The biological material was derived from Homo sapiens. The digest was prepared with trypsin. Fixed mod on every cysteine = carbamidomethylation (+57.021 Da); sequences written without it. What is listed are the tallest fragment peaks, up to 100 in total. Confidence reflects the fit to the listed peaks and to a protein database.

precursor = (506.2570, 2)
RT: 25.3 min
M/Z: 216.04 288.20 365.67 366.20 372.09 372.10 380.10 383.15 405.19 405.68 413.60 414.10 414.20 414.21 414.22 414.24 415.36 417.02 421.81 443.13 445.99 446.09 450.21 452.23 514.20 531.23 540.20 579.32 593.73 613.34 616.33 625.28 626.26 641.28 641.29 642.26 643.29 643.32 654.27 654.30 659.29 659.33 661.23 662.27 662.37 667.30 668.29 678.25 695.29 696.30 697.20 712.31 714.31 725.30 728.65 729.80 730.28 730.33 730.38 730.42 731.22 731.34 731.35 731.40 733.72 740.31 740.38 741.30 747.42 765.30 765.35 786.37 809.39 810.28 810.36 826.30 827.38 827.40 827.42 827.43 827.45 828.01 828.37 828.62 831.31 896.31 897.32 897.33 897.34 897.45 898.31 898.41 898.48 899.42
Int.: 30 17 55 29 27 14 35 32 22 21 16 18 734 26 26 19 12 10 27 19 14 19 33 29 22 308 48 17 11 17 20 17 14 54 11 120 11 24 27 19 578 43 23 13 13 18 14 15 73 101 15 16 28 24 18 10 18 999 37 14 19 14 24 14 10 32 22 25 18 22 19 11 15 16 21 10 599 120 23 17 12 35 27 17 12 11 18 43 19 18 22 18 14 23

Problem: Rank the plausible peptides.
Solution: LAPAQY[Phospho]IR, 99%

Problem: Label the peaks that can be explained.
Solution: y3 = 531.23, y4 = 659.29, y5 = 730.33, y5^2 = 365.67, y6 = 827.38, y6^2 = 414.20, y7 = 898.41, y3-17 = 514.20, y4-18 = 641.28, y4-17 = 642.26, y6-17 = 810.36, y6-17^2 = 405.68, QY[Phospho] internal = 372.10, AQY[Phospho] internal = 443.13